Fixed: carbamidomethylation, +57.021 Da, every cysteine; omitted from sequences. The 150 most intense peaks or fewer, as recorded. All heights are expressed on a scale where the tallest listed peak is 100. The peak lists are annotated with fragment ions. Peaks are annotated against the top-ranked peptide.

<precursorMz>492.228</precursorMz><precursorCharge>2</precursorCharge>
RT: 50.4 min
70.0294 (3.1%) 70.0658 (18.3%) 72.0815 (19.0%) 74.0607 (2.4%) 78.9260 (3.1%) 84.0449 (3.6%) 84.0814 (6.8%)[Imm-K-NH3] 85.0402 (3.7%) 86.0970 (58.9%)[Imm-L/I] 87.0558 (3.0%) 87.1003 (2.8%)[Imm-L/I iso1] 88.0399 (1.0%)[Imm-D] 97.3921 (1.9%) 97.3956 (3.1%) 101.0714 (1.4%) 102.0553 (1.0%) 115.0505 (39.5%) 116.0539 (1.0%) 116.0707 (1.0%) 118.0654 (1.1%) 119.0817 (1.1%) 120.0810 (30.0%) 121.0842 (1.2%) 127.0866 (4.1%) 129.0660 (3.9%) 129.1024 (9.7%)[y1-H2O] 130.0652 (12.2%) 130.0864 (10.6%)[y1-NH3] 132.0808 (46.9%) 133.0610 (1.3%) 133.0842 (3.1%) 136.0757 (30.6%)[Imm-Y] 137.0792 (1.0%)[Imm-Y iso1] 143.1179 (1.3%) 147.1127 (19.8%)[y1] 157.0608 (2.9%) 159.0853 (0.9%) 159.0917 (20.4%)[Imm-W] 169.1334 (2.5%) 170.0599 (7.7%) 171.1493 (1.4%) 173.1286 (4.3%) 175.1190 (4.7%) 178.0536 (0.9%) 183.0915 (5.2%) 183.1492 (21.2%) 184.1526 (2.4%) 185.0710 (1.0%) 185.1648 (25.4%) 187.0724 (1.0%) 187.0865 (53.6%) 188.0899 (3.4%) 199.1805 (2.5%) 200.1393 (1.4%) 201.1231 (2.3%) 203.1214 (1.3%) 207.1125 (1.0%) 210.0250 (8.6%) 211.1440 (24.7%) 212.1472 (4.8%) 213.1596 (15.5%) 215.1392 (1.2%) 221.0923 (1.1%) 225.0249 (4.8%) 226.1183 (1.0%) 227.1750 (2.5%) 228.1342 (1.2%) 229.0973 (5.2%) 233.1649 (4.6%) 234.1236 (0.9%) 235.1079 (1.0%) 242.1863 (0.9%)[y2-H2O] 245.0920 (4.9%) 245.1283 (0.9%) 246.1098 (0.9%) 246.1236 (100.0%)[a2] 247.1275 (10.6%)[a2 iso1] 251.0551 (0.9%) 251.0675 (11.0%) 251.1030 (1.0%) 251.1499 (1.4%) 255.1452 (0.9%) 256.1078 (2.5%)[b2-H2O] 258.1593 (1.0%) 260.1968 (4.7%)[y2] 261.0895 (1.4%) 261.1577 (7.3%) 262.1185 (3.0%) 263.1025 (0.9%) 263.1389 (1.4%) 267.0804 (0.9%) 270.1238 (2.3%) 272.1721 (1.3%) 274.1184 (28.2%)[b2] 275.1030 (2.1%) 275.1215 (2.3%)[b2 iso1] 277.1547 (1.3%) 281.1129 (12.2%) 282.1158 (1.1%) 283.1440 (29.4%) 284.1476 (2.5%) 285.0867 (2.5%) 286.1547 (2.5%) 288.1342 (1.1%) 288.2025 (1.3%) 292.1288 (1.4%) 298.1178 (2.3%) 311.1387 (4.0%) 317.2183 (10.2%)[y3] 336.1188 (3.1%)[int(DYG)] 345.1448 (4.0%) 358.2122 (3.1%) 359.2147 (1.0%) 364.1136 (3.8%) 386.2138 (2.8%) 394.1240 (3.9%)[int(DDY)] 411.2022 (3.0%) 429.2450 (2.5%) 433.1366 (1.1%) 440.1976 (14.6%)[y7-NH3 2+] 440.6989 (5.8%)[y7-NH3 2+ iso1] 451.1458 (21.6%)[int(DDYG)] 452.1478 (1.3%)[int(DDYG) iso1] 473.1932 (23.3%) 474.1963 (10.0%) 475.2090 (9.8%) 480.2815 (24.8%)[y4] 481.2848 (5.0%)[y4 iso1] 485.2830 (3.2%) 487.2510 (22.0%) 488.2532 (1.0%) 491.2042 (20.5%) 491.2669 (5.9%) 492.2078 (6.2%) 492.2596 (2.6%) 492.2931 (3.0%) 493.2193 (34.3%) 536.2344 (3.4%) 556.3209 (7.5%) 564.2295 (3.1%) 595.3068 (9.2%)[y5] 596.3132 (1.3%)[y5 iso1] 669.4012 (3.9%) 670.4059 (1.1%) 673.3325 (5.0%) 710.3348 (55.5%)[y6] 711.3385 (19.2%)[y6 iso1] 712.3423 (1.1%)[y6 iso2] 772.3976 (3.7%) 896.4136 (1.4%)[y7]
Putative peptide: SWDDYGIK [99%]
Elemental formula: C45H62N10O15; Theoretical neutral mass: 982.4396 Da; Share of listed intensity explained: 40%; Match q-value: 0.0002; Source protein: DUF3456 domain-containing protein (PLOB_00009484, A0ABN8QU51); Residues whose order the peaks leave open: none

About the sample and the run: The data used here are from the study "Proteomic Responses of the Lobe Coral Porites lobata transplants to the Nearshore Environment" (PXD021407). This one is from Porites lobata. Recorded for this sample: material: coral fragment; extract: host S9 post-mitochondrial protein fraction, tryptic digest. Enzyme: trypsin. Spectra were recorded on Q Exactive using HCD fragmentation.